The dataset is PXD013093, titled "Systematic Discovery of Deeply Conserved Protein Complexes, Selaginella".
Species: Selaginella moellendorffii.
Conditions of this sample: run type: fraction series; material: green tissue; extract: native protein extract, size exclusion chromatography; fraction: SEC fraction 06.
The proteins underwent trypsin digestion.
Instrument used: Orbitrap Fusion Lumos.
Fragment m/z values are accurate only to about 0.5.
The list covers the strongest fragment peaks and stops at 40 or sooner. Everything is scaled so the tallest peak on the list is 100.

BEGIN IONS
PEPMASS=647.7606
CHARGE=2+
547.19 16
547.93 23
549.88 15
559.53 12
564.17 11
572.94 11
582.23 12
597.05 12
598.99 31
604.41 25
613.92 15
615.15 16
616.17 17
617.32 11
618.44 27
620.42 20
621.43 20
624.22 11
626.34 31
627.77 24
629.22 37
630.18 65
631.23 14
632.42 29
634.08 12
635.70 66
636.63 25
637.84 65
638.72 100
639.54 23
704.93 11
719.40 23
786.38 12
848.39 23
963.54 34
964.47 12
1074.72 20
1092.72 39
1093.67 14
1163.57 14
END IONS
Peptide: MAEDEDGDGVEK [0.99]
Modified residues: none; Molecular formula: C50H79N13O25S; Mass error: +2.8 ppm; Share of listed intensity explained: 30%; Bond coverage: 6 of 11; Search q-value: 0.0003; Taxon: Selaginella moellendorffii
Peaks accounted for: 604.41 = y6; 719.40 = y7 +D; 848.39 = y8 +E; 963.54 = y9 +D; 1092.72 = y10 +E; 1163.57 = y11 +A; 547.19 = y5 or y10++; 638.72 = precursor-H2O++; 964.47 = y9 isotope; 1093.67 = y10 isotope